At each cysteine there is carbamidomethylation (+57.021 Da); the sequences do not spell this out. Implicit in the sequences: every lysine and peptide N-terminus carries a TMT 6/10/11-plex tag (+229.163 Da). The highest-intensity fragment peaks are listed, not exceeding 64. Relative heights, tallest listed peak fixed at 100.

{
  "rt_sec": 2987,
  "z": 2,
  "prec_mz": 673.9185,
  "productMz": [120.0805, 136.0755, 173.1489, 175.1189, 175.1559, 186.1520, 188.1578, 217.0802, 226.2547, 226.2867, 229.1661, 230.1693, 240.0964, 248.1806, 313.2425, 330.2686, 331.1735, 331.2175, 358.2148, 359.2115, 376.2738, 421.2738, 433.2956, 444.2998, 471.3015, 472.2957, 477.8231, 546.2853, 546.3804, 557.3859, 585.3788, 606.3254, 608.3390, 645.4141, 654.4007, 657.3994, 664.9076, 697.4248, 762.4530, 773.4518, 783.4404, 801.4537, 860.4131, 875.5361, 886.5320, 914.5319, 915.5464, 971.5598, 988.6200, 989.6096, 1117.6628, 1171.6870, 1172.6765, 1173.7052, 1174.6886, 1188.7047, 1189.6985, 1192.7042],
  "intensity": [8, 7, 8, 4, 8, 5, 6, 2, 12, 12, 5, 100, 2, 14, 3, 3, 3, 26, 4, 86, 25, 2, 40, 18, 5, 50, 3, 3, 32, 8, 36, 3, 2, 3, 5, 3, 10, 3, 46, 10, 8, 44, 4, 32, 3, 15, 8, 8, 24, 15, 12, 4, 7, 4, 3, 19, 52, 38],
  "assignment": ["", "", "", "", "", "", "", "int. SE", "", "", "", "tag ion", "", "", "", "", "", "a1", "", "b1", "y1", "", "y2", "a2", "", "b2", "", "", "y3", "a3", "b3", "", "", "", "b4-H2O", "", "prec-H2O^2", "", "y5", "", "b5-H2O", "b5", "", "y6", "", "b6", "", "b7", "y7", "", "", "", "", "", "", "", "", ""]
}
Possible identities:
* EILSELGK, 0.98
Modifications: only the fixed ones | Precursor mass error: +0.1 ppm | Matched intensity: 67% | Source protein: Stalled ribosome sensor GCN1 (GCN1, Q92616) | Location: 28-35 | Observed mass: 1345.822 Da | Residues whose order the peaks leave open: S4-E5

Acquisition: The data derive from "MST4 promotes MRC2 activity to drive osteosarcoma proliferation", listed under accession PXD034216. Sampled organism(s): Homo sapiens. Cell pellets lysed in SDT buffer, FASP trypsin digestion, TMT 6-plex labelling, high-pH reverse-phase fractionation, nanoLC C18 separation, Orbitrap data-dependent top10 HCD acquisition in positive mode. Sample conditions: strain: SaOS-2; material: osteosarcoma cells; tmt mix: MST4 overexpression and empty vector control, three replicates each. Protease for the digest: trypsin. Spectra were acquired by HCD fragmentation; the instrument was Orbitrap Fusion.